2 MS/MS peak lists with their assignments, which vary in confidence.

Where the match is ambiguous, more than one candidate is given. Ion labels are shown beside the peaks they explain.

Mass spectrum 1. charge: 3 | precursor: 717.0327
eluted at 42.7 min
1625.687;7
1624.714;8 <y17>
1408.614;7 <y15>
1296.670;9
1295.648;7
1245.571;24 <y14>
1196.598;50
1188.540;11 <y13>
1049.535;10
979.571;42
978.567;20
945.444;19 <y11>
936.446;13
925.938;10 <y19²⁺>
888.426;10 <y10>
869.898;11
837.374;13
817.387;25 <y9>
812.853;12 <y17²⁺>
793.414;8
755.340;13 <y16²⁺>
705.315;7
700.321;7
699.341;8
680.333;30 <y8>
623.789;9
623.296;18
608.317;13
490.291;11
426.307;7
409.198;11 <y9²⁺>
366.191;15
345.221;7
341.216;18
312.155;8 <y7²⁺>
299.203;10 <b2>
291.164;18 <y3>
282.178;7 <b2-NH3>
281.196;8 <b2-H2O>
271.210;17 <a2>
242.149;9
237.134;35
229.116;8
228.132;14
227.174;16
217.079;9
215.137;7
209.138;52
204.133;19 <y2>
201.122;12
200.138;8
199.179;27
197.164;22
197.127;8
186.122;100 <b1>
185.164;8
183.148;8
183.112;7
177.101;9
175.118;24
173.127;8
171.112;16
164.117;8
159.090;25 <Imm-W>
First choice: (cam)-KIIIDTYGGWGAHGGGAFSGK
Chance of being right: 0.80
Close rivals: K(cam)IIIDTYGGWGAHGGGAFSGK 0.10

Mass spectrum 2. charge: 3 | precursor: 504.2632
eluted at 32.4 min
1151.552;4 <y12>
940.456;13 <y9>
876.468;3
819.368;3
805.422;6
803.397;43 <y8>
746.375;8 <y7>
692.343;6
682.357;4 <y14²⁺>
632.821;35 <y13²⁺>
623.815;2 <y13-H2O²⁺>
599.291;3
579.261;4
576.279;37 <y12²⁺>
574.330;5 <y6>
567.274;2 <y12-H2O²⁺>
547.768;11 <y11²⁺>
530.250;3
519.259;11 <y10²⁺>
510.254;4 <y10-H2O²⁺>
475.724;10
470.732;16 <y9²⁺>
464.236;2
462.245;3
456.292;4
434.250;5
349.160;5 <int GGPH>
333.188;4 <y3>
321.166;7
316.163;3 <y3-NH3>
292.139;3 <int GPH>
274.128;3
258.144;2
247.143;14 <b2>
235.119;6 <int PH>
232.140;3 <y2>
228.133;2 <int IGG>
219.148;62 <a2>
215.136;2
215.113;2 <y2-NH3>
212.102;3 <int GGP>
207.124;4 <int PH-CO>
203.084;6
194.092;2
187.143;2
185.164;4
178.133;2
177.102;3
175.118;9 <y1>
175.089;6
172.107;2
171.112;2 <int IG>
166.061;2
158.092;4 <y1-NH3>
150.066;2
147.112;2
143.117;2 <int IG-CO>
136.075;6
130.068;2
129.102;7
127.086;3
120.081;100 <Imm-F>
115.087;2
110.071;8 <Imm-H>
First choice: FVIGGPHGD(cam)AGLTGR
Chance of being right: 0.85
Close rivals: anything else 0.15
Mods: carbamidomethylation on D9
Calculated mass: 1509.7688 Da
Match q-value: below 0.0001

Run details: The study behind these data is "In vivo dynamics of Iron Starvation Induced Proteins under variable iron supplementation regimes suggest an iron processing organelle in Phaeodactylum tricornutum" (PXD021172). The analysed material came from Phaeodactylum tricornutum. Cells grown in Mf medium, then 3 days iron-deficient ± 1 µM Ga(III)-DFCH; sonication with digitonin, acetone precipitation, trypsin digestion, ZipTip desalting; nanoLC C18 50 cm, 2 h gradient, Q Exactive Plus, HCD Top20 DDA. Sample conditions: material: cells. Digested with trypsin. Tandem mass spectra were obtained on Q Exactive Plus.